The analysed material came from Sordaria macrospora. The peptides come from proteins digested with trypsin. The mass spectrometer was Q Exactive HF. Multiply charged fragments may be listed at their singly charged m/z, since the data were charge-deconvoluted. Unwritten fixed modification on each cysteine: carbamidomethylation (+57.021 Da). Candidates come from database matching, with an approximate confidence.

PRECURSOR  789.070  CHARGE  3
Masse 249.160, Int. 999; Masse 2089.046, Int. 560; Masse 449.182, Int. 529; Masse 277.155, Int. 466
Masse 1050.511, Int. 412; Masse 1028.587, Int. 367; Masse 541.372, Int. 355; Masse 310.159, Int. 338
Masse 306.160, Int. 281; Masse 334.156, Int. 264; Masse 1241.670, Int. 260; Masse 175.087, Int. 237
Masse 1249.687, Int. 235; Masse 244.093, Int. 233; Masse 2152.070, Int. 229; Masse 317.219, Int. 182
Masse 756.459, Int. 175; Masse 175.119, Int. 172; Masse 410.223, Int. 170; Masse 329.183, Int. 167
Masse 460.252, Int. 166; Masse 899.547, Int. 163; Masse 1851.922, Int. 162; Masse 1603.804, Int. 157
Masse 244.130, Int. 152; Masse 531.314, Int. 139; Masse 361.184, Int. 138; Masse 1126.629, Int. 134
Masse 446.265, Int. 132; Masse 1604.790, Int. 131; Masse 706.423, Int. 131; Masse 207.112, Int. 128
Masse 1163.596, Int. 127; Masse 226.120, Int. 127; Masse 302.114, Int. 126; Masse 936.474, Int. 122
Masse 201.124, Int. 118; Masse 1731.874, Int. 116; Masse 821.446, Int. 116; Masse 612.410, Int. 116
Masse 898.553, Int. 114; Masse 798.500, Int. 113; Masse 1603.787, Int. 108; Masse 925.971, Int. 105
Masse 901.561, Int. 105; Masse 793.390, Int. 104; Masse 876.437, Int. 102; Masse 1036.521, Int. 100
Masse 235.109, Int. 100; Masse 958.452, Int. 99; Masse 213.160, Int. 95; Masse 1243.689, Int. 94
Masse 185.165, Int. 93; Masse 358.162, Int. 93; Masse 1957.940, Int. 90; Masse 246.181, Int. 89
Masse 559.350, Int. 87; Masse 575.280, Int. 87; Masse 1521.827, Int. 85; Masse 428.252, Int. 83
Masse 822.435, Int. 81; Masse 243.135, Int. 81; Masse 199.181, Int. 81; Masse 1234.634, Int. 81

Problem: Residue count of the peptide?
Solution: 21 residues long.

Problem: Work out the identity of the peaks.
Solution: 249.160 a2 | 277.155 b2 | 317.219 y3 | 358.162 internal-LED | 428.252 y4-H2O | 446.265 y4 | 559.350 y5 | 706.423 y6 | 793.390 y15-H2O++ | 821.446 y7 | 936.474 y8 | 1036.521 y19-NH3++ | 1050.511 y9 | 1163.596 y10 | 1234.634 y11 | 1603.804 y15 | 1731.874 y16 | 1957.940 y18-H2O | 2089.046 y19

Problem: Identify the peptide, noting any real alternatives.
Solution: YLLEDKPNGTALNDDFIEGLK
Estimated confidence: 99%

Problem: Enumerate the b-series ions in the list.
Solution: b2.

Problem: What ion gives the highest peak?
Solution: m/z 249.160 represents a2, namely the first 2 residues (YL), charge 1+, minus CO.

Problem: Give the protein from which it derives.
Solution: Amidohydrolase-related domain-containing protein (SMACR_03114, A0A8S9A0P8), residues 145 to 165.

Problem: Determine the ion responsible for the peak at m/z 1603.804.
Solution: The ion y15 accounts for m/z 1603.804: the last 15 residues (PNGTALNDDFIEGLK), charge 1+.